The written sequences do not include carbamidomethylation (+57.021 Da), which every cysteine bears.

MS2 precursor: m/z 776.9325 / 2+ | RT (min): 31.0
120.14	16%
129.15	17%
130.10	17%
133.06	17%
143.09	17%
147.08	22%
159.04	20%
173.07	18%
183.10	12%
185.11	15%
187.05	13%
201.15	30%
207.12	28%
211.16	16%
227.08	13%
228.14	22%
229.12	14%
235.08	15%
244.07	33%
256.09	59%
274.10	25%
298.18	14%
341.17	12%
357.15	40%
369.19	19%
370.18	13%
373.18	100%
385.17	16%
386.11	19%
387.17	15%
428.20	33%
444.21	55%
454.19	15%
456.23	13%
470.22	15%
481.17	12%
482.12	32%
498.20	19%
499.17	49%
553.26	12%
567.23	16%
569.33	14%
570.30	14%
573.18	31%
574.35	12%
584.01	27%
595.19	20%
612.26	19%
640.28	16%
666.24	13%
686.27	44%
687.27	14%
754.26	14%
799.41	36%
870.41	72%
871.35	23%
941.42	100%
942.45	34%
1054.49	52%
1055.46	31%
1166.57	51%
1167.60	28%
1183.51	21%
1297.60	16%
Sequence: AAINELAAIIEAPEK (firm, 99%)
Mods: none
Monoisotopic mass: 1551.8508 Da
Explained intensity: 61%
Backbone bonds with an ion: 12 of 14
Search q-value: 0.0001
Protein: Protein mini spindles (msps, Q9VEZ3)
Position in protein: 1618-1632
Taxon: Drosophila melanogaster
Order not shown by the fragments: P13-E14
Peak identities: 143.09: b(2), 147.08: y(1), 228.14: a(3), 256.09: b(3), 370.18: b(4), 373.18: y(3), 444.21: y(4), 481.17: b(5)-H2O, 482.12: b(5)-NH3, 499.17: b(5), 573.18: y(5), 574.35: y(5) iso1, 595.19: b(6)-NH3, 612.26: b(6), 666.24: b(7)-NH3, 686.27: y(6), 687.27: y(6) iso1, 754.26: b(8), 799.41: y(7), 870.41: y(8), 871.35: y(8) iso1, 941.42: y(9), 942.45: y(9) iso1, 1054.49: y(10), 1055.46: y(10) iso1, 1166.57: y(11)-NH3, 1167.60: y(11)-NH3 iso1, 1183.51: y(11), 1297.60: y(12)

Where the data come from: Species in the dataset: Drosophila melanogaster and Homo sapiens. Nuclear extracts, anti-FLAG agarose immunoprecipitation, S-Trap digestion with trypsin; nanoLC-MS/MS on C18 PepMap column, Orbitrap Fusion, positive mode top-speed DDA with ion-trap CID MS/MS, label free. Sample conditions: strain: S2. Protein digestion was performed with trypsin. The instrument used was Orbitrap Fusion. Fragment m/z values are accurate only to about 0.5.